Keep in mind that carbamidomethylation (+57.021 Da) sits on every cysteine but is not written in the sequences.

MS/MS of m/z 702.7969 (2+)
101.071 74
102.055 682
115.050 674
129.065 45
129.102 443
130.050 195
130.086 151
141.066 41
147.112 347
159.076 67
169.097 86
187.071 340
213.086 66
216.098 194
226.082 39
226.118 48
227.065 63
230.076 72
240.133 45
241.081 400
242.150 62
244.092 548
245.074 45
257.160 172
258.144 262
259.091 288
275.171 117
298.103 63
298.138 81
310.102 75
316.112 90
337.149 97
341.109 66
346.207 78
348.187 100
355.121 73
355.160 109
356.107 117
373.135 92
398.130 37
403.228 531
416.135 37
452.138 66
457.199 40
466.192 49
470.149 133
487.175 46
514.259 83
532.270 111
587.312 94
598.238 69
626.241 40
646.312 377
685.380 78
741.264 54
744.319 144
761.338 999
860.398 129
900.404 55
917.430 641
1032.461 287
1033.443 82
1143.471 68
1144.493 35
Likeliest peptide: GGEEDGVNNEAADK
Estimated confidence: confident
Theoretical neutral mass: 1403.5801 Da
Precursor error: -0.6 ppm
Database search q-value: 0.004
Measured neutral mass: 1403.579 Da
Stretches of unproven order: G6-V7, N8-D13
Ion assignments: y1 (147.11), y7 (761.34), y9 (917.43), y10 (1032.46), b2 (115.05), b3 (244.09), b4 (373.14), y1-H2O (129.10), y1-NH3 (130.09), y7-NH3 (744.32), y9-NH3 (900.40), b3-H2O (226.08), b4-H2O (355.12), b5-H2O (470.15), b7-H2O (626.24), b8-NH3 (741.26), a3 (216.10), internal GE-CO (159.08), internal GE (187.07), internal ED-H2O (227.07), internal EE-H2O (241.08), internal ED (245.07), internal EE (259.09), internal GEE-H2O (298.10), internal GEE (316.11), immonium E (102.06)

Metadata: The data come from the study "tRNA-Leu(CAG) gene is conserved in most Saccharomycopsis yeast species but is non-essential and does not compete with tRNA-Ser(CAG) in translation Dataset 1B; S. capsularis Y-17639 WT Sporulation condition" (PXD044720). Sample from Saccharomycopsis capsularis. Cells from YM agar (25 °C, 24 days) lysed and digested with LysC/trypsin using Preomics iST kit, with or without iST fractionation; C18 nanoLC, 60 or 180 min gradient, Q Exactive DDA top-12 HCD. The sample: strain: Y-17639; genotype: wild type; material: cells; medium: YM agar; time: 24 days; condition: sporulation. For digestion, trypsin was used. Mass spectrometer: Q Exactive. Processing: isotope clusters collapsed and converted to charge 1; other peaks left as measured.